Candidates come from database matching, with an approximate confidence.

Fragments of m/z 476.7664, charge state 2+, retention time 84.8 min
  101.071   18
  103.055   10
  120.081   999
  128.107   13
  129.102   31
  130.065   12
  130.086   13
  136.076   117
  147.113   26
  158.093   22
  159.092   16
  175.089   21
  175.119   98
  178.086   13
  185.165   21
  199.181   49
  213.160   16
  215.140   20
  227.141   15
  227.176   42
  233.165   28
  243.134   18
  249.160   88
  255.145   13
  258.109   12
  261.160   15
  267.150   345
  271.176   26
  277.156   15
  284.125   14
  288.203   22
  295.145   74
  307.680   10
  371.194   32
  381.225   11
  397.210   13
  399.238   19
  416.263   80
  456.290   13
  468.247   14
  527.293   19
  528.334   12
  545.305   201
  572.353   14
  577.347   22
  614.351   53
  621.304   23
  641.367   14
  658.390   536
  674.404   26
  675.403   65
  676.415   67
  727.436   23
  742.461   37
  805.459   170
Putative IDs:
1. FFLEQIR, 0.99
Modified residues: none | Share of listed intensity explained: 74% | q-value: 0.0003 | Measured neutral mass: 951.518 Da | Order taken from the database: none
Peak assignments: y1 = 175.119; y2 = 288.203; y3 = 416.263; y4 = 545.305; y5 = 658.390; y6 = 805.459; b2 = 295.145; y1-17 = 158.093; y2-17 = 271.176; y3-17 = 399.238; y4-18 = 527.293; y5-17 = 641.367; a2 = 267.150; int. LE-28 = 215.140; int. FL-28 = 233.165; int. LE = 243.134; int. EQ = 258.109; int. FL = 261.160; int. LEQ = 371.194; Imm-Q = 101.071; Imm-F = 120.081

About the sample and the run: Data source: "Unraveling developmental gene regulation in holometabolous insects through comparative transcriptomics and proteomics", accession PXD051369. Derived from Bombyx mori. Peptides were produced with trypsin as the protease. Instrument: Orbitrap Exploris 480, HCD.